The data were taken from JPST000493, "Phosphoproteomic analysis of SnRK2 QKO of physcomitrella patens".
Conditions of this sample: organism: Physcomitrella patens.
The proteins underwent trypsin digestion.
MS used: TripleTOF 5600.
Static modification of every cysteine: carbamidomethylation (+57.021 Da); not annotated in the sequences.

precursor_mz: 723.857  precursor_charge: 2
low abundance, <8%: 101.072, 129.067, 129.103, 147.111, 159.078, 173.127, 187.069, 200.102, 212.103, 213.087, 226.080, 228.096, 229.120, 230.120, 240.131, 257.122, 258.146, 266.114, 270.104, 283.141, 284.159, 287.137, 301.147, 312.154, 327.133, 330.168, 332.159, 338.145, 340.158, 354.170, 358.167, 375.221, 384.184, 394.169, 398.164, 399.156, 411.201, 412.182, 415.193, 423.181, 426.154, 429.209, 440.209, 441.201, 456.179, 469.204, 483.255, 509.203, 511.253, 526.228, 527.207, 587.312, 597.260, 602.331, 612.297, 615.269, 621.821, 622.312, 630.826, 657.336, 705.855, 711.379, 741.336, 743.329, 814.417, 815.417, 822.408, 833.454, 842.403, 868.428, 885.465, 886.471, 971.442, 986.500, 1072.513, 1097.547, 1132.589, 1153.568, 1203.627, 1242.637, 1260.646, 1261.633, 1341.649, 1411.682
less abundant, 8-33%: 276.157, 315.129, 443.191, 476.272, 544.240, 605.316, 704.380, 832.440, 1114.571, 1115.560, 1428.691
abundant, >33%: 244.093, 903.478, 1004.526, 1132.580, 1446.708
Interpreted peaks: precursor 1446.71, y9 1004.53, y8 903.48, y10 1132.58, b3 244.09, y7 832.44, b4 315.13, y6 704.38, y5 605.32, y4 476.27, y10-NH3 1115.56, b5 443.19, y10-H2O 1114.57, b6 544.24, y2 276.16, b2 187.07, a4 287.14, y7-NH3 815.42, y3 375.22, y2-H2O 258.15, y12 1260.65, b7 615.27, a2 159.08, b10 971.44, b7-H2O 597.26, internal VET-H2O 312.15, b6-H2O 526.23, b8 743.33, internal VE 229.12, b9 842.40, internal AQ 200.10, b6-NH3 527.21, y12++ 630.83, y1 147.11, y7-H2O 814.42, b5-NH3 426.15, Q immonium 101.07, y12-H2O++ 621.82, y5-H2O 587.31, y11 1203.63, internal VET 330.17, y9-H2O 986.50, b3-H2O 226.08, internal QTAQ 429.21, a5 415.19, y12-NH3++ 622.31, b12-H2O 1153.57, internal AG 129.07, y8-H2O 885.47, y13-H2O++ 657.34, y12-H2O 1242.64, y1-H2O 129.10
Call: DAGAQTAQVETVEK
Posterior probability: 0.99
Other contenders: none found
Mods: none
Formula: C59H99N17O25
Intensity explained: 81%
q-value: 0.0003
Stretches of unproven order: D1-A2